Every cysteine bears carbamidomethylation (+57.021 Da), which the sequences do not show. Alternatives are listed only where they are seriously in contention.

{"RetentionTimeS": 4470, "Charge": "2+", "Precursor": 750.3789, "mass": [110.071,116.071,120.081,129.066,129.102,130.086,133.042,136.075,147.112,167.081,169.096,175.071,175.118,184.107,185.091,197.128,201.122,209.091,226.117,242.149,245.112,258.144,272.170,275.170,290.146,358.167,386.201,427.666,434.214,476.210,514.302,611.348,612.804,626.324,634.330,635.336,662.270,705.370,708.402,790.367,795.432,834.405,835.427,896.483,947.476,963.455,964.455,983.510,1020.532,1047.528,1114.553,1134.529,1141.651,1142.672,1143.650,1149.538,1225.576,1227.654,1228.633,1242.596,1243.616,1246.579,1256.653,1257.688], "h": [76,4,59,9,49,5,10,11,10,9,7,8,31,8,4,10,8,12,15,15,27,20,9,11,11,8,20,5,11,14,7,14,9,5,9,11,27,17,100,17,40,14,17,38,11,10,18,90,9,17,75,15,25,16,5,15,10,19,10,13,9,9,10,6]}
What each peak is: 245.112 y2 | 611.348 y5 | 708.402 y6 | 795.432 y7 | 896.483 y8 | 983.510 y9 | 1114.553 y10 | 258.144 b3 | 386.201 b4 | 1225.576 y11-NH3 | 612.804 y11-H2O^2
Putative IDs:
#1 SGIQMSTSPPRIPE | 0.99
Modified residues: none | Calculated mass: 1498.7450 Da | Precursor error: -1.2 ppm | Cleavages seen: 8 of 13 | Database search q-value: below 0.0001 | From protein: NDRG1 (MEDL_17547, A0A8S3R4N5) | Taxon: Mytilus edulis | Residues the ladder does not order: S1-I3, P10-I12, P13-E14

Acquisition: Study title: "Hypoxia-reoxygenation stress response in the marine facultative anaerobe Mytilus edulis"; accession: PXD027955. The sample derives from Mytilus edulis. Sample details: material: digestive gland mitochondria; extract: phosphoprotein enrichment; treatment: hypoxia-reoxygenation (10 min anoxia, 15 min reoxygenation). The digestion used trypsin. Acquired on Q Exactive.